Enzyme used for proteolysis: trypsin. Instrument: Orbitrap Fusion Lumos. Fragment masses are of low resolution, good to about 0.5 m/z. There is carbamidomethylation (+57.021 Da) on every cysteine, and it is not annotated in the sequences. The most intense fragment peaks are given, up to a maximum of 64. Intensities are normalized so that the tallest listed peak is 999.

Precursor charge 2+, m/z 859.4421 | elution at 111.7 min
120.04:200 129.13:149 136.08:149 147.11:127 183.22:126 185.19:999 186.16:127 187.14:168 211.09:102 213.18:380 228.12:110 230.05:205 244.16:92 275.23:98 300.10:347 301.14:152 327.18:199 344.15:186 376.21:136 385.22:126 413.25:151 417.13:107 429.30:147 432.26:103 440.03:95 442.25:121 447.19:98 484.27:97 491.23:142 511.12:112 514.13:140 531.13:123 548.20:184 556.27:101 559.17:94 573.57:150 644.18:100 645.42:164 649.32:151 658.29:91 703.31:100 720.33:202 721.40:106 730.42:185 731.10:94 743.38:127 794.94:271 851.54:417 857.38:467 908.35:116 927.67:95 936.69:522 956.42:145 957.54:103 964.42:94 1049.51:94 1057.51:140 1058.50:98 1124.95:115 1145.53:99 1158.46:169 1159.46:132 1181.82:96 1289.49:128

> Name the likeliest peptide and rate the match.
IEGLM[+15.9949]TTVHATTATQK - 0.99

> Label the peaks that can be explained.
147.11 -> y1; 275.23 -> y2; 376.21 -> y3; 447.19 -> y4; 548.20 -> y5; 649.32 -> y6; 720.33 -> y7; 857.38 -> y8; 429.30 -> y8²⁺; 956.42 -> y9; 1057.51 -> y10; 1158.46 -> y11; 300.10 -> b3; 413.25 -> b4; 703.31 -> y7-NH3; 385.22 -> a4; 721.40 -> y7 13C; 957.54 -> y9 13C; 1058.50 -> y10 13C; 1159.46 -> y11 13C

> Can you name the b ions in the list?
b3 and b4.

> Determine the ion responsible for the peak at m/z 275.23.
Peak at m/z 275.23, assigned y2: the last 2 residues (QK), charge 1+.

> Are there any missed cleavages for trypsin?
It has none.

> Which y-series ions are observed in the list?
y1, y2, y3, y4, y5, y6, y7, y8, y9, y10 and y11.